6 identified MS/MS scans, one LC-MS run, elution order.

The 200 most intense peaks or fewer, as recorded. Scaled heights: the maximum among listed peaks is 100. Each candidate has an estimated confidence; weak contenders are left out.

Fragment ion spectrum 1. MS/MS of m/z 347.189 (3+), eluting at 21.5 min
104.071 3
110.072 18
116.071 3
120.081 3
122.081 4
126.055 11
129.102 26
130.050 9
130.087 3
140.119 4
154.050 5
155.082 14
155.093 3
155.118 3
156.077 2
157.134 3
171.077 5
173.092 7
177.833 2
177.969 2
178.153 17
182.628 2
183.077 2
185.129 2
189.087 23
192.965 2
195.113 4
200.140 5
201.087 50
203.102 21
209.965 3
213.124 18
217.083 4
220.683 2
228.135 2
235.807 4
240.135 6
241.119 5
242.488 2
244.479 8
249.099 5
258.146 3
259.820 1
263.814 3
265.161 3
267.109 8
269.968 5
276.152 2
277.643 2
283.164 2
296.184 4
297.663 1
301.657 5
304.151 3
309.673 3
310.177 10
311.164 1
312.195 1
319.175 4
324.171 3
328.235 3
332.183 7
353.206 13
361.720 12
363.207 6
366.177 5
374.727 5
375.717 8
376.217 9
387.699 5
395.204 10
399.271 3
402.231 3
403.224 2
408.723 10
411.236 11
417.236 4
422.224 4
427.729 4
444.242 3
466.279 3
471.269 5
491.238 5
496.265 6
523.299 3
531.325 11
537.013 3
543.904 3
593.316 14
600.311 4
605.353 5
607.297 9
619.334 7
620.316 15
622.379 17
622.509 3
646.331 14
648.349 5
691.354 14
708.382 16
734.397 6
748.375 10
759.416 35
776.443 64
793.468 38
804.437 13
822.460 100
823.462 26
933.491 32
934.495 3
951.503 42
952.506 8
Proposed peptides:
  KEHKNLAEA, probability 99%
Share of listed intensity explained: 15%
Taxon: Homo sapiens
Residues whose order the peaks leave open: K1-E2, E8-A9
Ions assigned: 110.072 imm. H, 201.087 y2-H2O, 240.135 b2-H2O, 241.119 b2-NH3, 258.146 b2, 319.175 b5²⁺, 375.717 b6²⁺, 395.204 b3, 402.231 b7-H2O²⁺, 403.224 y4, 411.236 b7²⁺, 523.299 b4, 619.334 b5-H2O, 620.316 b5-NH3, 804.437 b7-NH3
Another precursor seems to contribute: SEAERRPPP, 3+, precursor 346.85. Ions: 116.071 y1, 213.124 y2, 217.083 b2, 310.177 y3, 466.279 y4, 622.379 y5, 822.460 y7, 951.503 y8

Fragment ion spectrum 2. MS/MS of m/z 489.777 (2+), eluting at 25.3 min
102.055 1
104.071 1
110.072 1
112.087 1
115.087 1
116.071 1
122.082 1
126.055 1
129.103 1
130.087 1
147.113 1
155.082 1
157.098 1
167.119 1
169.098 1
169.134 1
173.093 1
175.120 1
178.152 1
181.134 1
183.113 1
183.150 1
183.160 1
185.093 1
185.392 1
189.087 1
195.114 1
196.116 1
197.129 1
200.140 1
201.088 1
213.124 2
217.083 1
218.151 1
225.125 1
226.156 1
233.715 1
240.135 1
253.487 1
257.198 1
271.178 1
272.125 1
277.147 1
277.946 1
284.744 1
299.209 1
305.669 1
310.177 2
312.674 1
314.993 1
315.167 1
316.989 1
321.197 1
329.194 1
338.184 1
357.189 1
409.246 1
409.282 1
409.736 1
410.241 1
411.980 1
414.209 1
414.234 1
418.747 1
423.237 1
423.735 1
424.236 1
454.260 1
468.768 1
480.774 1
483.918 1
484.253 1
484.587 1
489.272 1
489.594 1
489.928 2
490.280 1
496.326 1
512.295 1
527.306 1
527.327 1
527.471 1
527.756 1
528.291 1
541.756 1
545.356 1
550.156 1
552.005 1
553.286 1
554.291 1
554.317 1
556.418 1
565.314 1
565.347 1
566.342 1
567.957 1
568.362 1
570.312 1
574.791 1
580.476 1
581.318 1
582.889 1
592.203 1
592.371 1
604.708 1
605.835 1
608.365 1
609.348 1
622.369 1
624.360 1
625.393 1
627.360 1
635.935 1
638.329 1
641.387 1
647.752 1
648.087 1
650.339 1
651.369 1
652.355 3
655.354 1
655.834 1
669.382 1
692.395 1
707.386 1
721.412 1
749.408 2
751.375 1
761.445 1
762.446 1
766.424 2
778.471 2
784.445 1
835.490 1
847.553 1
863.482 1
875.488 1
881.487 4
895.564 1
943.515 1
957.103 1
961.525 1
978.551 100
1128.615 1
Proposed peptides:
  AERGRVPPP, probability 90%
Share of listed intensity explained: 85%
Taxon: Homo sapiens
Residues whose order the peaks leave open: none
Ions assigned: 102.055 imm. E, 112.087 imm. R-NH3, 116.071 y1, 173.093 a2, 195.114 y2-H2O, 196.116 y2-H2O isotope, 201.088 b2, 213.124 y2, 277.147 b5-NH3²⁺, 310.177 y3, 329.194 a3, 357.189 b3, 409.246 y4, 414.209 b4, 423.735 b8-NH3²⁺, 424.236 b8-NH3²⁺ isotope, 454.260 y8²⁺, 480.774 prec-H2O²⁺, 553.286 b5-NH3, 554.291 b5-NH3 isotope, 565.347 y5, 570.312 b5, 622.369 y6, 641.387 a6, 651.369 b6-H2O, 652.355 b6-NH3, 669.382 b6, 749.408 b7-NH3, 761.445 y7-NH3, 762.446 y7-NH3 isotope, 778.471 y7, 835.490 a8, 863.482 b8, 978.551 prec

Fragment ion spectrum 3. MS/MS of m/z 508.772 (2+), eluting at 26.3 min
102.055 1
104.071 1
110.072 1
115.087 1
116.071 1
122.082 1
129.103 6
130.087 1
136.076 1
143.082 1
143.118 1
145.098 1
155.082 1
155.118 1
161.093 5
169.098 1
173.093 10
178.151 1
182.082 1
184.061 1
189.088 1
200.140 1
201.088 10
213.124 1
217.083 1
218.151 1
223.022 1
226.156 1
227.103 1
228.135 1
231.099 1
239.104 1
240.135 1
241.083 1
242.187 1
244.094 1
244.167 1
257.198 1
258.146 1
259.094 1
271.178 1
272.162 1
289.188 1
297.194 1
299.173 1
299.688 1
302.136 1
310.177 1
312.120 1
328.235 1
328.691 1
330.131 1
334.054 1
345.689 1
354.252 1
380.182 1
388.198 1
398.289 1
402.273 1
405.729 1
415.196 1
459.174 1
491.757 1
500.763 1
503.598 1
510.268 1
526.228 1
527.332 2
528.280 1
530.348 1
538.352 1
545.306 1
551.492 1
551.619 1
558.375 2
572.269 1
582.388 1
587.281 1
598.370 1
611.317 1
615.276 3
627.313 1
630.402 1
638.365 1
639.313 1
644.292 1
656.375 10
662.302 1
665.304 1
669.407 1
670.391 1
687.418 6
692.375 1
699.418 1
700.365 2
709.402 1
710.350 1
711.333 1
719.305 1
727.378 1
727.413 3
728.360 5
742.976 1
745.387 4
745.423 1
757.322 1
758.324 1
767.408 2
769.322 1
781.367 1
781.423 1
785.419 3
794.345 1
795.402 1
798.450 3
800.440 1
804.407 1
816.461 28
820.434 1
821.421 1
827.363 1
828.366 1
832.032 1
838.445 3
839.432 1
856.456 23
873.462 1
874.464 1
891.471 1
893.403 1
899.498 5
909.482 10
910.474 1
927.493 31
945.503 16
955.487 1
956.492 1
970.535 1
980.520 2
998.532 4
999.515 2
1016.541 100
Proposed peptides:
  AEEERLKAA, probability 99%
Share of listed intensity explained: 82%
Taxon: Homo sapiens
Residues whose order the peaks leave open: none
Ions assigned: 102.055 imm. E, 143.082 y2-H2O, 161.093 y2, 173.093 a2, 200.140 int KA, 201.088 b2, 231.099 int EE-CO, 241.083 int EE-H2O, 242.187 int LK, 259.094 int EE, 271.178 y5-NH3²⁺, 272.162 y3-NH3, 289.188 y3, 302.136 a3, 312.120 b3-H2O, 330.131 b3, 398.289 int RLK, 402.273 y4, 415.196 int EER, 459.174 b4, 527.332 int ERLK, 528.280 int EERL, 558.375 y5, 587.281 a5, 615.276 b5, 669.407 y6-H2O, 670.391 y6-NH3, 687.418 y6, 700.365 a6, 710.350 b6-H2O, 711.333 b6-NH3, 728.360 b6, 798.450 y7-H2O, 816.461 y7, 838.445 b7-H2O, 839.432 b7-NH3, 856.456 b7, 899.498 a8, 909.482 b8-H2O, 910.474 b8-NH3, 927.493 b8, 945.503 y8, 1016.541 prec

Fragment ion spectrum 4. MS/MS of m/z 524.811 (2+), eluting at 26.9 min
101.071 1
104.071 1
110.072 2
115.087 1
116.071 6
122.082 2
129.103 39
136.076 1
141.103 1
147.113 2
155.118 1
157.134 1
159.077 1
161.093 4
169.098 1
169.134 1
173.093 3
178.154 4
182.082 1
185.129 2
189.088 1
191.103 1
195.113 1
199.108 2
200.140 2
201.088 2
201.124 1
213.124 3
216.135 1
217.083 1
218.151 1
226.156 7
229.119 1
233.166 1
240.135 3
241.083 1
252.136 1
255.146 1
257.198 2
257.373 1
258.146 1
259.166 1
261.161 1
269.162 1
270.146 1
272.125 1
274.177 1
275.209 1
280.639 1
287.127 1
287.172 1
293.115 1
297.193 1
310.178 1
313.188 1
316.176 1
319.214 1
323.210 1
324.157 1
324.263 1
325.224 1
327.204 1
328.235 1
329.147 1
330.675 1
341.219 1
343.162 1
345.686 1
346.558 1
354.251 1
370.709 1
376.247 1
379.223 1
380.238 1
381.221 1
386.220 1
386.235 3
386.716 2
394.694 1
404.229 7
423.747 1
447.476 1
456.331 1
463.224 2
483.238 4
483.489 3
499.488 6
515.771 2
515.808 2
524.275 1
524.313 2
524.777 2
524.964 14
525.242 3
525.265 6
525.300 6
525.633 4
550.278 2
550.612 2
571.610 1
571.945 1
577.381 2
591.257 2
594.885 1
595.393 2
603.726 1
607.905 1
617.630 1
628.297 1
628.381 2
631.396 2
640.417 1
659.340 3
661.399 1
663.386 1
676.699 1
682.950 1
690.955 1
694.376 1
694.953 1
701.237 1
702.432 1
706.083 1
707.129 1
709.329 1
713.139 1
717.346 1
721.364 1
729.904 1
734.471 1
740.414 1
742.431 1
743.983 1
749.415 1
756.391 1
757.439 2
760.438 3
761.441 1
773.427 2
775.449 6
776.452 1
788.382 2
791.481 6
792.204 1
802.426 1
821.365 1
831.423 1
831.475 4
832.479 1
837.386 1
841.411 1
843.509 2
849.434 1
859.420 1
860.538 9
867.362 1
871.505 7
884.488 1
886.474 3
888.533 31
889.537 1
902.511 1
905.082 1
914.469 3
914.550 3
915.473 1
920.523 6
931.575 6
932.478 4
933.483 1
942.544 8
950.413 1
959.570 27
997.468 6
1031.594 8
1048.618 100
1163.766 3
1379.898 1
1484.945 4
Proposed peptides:
  KEKNKFIAA, probability 98%
Share of listed intensity explained: 44%
Taxon: Homo sapiens
Residues whose order the peaks leave open: N4-K5
Ions assigned: 161.093 y2, 240.135 b2-H2O, 258.146 b2, 274.177 y3, 379.223 b6-H2O²⁺, 515.808 prec-H2O²⁺, 628.381 b5, 663.386 y6, 757.439 b6-H2O, 775.449 b6, 776.452 b6 isotope, 791.481 y7, 860.538 a7, 871.505 b7-NH3, 888.533 b7, 889.537 b7 isotope, 902.511 y8-H2O, 920.523 y8, 931.575 a8, 942.544 b8-NH3, 959.570 b8, 1048.618 prec

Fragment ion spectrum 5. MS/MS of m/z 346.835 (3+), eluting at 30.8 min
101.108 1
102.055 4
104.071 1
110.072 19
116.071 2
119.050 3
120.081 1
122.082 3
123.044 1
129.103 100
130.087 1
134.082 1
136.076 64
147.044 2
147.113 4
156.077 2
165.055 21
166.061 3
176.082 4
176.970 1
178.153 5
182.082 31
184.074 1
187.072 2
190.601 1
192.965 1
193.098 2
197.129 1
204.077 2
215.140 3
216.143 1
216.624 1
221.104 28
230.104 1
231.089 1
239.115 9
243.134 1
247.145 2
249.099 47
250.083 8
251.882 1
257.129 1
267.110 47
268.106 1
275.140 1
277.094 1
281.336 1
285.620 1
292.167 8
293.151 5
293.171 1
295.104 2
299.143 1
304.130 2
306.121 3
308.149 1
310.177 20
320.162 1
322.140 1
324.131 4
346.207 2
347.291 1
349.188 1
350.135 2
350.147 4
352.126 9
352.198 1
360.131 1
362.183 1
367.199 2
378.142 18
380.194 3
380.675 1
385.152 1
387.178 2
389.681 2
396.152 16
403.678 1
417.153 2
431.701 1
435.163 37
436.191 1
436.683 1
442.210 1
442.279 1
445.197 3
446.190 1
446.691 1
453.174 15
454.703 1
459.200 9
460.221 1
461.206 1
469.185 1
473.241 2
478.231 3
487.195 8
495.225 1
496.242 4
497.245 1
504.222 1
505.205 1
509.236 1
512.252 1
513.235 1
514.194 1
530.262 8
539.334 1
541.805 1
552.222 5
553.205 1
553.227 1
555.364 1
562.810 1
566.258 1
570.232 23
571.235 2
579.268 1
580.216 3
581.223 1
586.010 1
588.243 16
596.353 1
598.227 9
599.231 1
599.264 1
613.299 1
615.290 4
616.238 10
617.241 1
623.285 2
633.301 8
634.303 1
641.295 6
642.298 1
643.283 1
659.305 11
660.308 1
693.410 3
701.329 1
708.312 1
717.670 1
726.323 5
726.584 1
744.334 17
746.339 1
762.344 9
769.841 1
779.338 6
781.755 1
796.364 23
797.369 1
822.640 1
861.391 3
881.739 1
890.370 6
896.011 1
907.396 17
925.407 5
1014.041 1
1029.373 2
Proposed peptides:
  LEHEGYKY, probability 99%
Share of listed intensity explained: 36%
Taxon: Homo sapiens
Residues whose order the peaks leave open: none
Ions assigned: 101.108 imm. K, 102.055 imm. E, 110.072 imm. H, 136.076 imm. Y, 182.082 y1, 190.601 b3²⁺, 215.140 a2, 216.143 a2 isotope, 243.134 b2, 292.167 y2-H2O, 293.151 y2-NH3, 293.171 y2-H2O isotope, 306.121 int HEG-H2O, 310.177 y2, 324.131 int HEG, 349.188 int GYK, 350.135 int EGY, 352.198 a3, 362.183 b3-H2O, 378.142 int EHE-H2O, 380.194 b3, 389.681 y6-H2O²⁺, 396.152 int EHE, 453.174 int EHEG, 473.241 y3, 478.231 int EGYK, 487.195 int HEGY, 509.236 b4, 512.252 y4-H2O, 513.235 y4-NH3, 530.262 y4, 566.258 b5, 641.295 y5-H2O, 642.298 y5-H2O isotope, 659.305 y5, 660.308 y5 isotope, 779.338 y6-NH3, 796.364 y6, 797.369 y6 isotope, 907.396 y7-H2O, 925.407 y7

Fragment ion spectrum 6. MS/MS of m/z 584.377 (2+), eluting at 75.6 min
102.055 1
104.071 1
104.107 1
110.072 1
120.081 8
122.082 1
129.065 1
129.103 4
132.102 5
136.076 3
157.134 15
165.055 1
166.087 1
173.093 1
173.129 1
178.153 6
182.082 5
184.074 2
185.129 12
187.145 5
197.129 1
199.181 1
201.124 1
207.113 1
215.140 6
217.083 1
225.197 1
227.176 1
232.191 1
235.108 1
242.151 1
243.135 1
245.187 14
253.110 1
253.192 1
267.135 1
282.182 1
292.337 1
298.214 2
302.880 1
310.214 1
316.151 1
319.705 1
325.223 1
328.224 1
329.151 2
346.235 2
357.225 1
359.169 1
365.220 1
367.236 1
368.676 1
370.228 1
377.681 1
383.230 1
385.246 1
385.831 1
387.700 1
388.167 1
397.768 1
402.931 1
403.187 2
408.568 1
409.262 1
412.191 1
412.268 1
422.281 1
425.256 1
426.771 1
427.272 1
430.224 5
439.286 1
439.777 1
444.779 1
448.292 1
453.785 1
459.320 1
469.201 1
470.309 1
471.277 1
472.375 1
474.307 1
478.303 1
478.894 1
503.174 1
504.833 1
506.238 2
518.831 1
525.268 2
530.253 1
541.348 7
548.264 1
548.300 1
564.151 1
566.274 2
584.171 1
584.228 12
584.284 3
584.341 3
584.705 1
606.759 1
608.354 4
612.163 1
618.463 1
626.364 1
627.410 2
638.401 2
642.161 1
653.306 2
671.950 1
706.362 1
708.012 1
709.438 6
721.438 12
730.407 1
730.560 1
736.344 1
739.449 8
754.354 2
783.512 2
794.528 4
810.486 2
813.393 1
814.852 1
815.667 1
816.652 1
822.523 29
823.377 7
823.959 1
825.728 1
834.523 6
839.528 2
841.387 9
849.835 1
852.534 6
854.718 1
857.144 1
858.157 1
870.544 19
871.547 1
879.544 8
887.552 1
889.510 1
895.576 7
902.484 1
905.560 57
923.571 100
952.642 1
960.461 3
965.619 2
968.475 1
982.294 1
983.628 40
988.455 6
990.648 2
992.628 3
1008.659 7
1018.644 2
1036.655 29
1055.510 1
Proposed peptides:
  ALLSRPALTLL, probability 99%
Share of listed intensity explained: 67%
Taxon: Homo sapiens
Residues whose order the peaks leave open: A1-L2
Ions assigned: 132.102 y1, 157.134 a2, 173.129 int LS-CO, 185.129 b2, 187.145 int LT-CO, 197.129 int LT-H2O, 201.124 int LS, 215.140 int LT, 227.176 y2-H2O, 245.187 y2, 282.182 int PAL, 298.214 b3, 319.705 b6²⁺, 328.224 y3-H2O, 346.235 y3, 357.225 int LSR, 367.236 b4-H2O, 383.230 int PALT, 385.246 b4, 426.771 y8-H2O²⁺, 459.320 y4, 470.309 int LLSR, 518.831 b10²⁺, 541.348 b5, 627.410 y6, 638.401 b6, 709.438 b7, 783.512 y7, 794.528 a8, 822.523 b8, 852.534 y8-H2O, 870.544 y8, 871.547 y8 isotope, 895.576 a9, 905.560 b9-H2O, 923.571 b9, 965.619 y9-H2O, 983.628 y9, 1008.659 a10, 1018.644 b10-H2O, 1036.655 b10

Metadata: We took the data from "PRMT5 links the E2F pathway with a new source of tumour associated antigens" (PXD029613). Organism of origin: Homo sapiens. Experimental condition: strain: HCT116; material: colon cancer cells. No protease was added before measurement. Analysis was carried out on Orbitrap Fusion Lumos.